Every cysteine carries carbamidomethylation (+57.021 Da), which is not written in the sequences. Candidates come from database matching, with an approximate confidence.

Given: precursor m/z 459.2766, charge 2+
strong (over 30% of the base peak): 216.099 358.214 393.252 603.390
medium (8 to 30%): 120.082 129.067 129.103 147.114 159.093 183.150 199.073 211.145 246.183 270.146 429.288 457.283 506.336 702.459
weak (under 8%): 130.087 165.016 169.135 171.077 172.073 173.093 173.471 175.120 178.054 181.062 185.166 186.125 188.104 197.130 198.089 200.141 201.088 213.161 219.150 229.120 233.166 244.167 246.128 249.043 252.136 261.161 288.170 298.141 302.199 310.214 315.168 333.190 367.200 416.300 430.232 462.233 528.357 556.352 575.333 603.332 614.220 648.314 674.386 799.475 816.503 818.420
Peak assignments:
120.08	immonium F
129.10	y1-H2O+
130.09	y1-NH3+
147.11	y1+
169.14	VP-CO internal
183.15	PI-CO internal
188.10	a2+
197.13	VP internal
198.09	b2-H2O+
199.07	b2-NH3+
211.15	PI internal
216.10	b2+
233.17	IF-CO internal
246.18	y2+
261.16	IF internal
298.14	b3-NH3+
302.20	y5++
310.21	VPI internal
315.17	b3+
358.21	PIF internal
393.25	y3+
457.28	VPIF internal
506.34	y4+
603.39	y5+
702.46	y6+
799.48	y7-NH3+
816.50	y7+
Putative peptide: TNVPIFVK
Assignment confidence: 99%
Modified residues: none; Formula: C44H72N10O11; Mass error: +0.5 ppm; Matched intensity: 72%; Backbone bonds with an ion: 7 of 7; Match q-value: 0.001; Source protein: Dihydroorotate dehydrogenase (pyrD, Q1Q4L5); Position in protein: 159-166; Protein's organism: Kuenenia stuttgartiensis; Order not shown by the fragments: none

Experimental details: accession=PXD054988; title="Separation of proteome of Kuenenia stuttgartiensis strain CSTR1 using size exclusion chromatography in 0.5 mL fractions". Sample organism: Candidatus Kuenenia stuttgartensis. Experimental condition: run type: fraction series; strain: CSTR1; material: cell extract; extract: size exclusion fraction F17 (0.5 mL); fraction: F17. Digestion: trypsin. Measured on Orbitrap Fusion (HCD).